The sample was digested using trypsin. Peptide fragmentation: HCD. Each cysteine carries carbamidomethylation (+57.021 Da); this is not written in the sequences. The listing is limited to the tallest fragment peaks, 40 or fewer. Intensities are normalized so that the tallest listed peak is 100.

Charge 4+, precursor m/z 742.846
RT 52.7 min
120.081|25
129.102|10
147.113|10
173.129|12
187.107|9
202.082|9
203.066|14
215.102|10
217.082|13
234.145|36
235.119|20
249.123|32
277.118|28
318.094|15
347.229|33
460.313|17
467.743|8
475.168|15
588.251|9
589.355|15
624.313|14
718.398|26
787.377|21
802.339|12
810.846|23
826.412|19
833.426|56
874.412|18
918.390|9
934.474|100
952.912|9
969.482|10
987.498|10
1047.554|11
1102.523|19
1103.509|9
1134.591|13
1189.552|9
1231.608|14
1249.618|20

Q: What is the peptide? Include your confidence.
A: FEPHLYSLDSNSDDVDSLTDEEILSK (prob. 99%)

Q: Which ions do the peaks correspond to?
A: Imm-F at 120.081; y1-H2O at 129.102; y1 at 147.113; int. DV-CO at 187.107; int. SN at 202.082; int. DS at 203.066; int. DV at 215.102; int. TD at 217.082; y2 at 234.145; int. PH at 235.119; a2 at 249.123; b2 at 277.118; int. SDD at 318.094; y3 at 347.229; y4 at 460.313; y8^2 at 467.743; int. TDEE at 475.168; y5 at 589.355; b5 at 624.313; y6 at 718.398; b6 at 787.377; b14-NH3^2 at 802.339; b14^2 at 810.846; y7 at 833.426; b7 at 874.412; y8 at 934.474; b8-H2O at 969.482; b8 at 987.498; y9 at 1047.554; b9 at 1102.523; y10 at 1134.591; b10 at 1189.552; y11-H2O at 1231.608; y11 at 1249.618

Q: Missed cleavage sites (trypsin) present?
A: Count: 0.

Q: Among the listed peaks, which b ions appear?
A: b2, b5, b6, b7, b8, b9, b10 and b14.

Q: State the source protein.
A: Synaptotagmin-17 (SYT17, Q9BSW7), residues 157 to 182.

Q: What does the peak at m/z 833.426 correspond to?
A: Peak at m/z 833.426, assigned y7: the last 7 residues (DEEILSK), charge 1+.